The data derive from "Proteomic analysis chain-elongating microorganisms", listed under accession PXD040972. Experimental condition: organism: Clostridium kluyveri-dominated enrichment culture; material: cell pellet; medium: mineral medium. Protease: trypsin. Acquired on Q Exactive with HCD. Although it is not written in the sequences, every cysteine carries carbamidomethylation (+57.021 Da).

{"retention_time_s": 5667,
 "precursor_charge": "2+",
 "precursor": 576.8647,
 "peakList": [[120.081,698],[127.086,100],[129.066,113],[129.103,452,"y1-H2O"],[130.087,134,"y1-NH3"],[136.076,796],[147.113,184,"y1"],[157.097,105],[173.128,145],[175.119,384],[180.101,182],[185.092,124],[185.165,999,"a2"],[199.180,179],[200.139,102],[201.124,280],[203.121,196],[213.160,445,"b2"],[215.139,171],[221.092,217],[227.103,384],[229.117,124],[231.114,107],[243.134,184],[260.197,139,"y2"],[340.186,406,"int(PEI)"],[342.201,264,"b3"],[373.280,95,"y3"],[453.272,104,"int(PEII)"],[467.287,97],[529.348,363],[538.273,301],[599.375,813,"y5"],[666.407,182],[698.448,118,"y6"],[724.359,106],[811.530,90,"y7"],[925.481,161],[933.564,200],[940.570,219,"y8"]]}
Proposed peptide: LVELVPEIIK
Confidence: very high
Mods: none; Elemental formula: C55H97N11O15; Monoisotopic mass: 1151.7166 Da; Precursor error: -1.5 ppm; Cleavages seen: 7 of 9; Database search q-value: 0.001; Observed mass: 1151.715 Da